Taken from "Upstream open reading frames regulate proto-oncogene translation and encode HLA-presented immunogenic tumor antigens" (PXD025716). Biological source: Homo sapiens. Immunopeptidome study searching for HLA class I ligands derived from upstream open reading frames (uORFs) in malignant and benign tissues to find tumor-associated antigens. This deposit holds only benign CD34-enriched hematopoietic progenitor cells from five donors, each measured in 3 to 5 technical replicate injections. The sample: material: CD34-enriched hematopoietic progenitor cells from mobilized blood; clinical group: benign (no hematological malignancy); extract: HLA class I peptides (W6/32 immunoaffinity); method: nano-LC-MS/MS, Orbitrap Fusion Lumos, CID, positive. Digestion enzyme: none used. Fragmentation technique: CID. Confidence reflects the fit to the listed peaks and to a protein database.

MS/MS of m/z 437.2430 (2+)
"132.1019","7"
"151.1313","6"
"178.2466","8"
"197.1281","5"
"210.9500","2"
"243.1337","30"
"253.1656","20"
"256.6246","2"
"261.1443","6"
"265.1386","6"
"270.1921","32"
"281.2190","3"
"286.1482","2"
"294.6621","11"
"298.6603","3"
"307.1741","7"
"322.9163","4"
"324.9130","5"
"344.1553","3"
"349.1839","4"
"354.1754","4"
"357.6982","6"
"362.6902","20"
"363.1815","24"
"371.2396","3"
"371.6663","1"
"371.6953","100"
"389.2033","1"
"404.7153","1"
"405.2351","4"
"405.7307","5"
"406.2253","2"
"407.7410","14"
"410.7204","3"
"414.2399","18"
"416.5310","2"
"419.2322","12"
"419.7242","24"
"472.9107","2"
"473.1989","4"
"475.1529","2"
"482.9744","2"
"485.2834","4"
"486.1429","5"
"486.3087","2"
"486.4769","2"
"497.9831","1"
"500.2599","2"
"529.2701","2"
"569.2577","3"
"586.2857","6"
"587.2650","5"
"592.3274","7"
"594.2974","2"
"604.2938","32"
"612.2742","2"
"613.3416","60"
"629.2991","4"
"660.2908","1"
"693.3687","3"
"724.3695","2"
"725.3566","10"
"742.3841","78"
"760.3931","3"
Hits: {"LRSQQEL": "55%", "LRTGGQEL": "20%"}
Another sequence also explains some of the peaks.
Neutral mass: 872.471 Da
Marked peaks under the best match: 132.1019 = y1 | 261.1443 = y2 | 389.2033 = y3 | 604.2938 = y5 | 760.3931 = y6 | 270.1921 = b2 | 485.2834 = b4 | 613.3416 = b5 | 307.1741 = b5^2 | 742.3841 = b6 | 371.6953 = b6^2 | 243.1337 = y2-18 | 586.2857 = y5-18 | 587.2650 = y5-17 | 253.1656 = b2-17 | 298.6603 = b5-17^2 | 724.3695 = b6-18 | 725.3566 = b6-17 | 362.6902 = b6-18^2 | 363.1815 = b6-17^2 | 344.1553 = SQQ internal | 473.1989 = SQQE internal | 500.2599 = RSQQ internal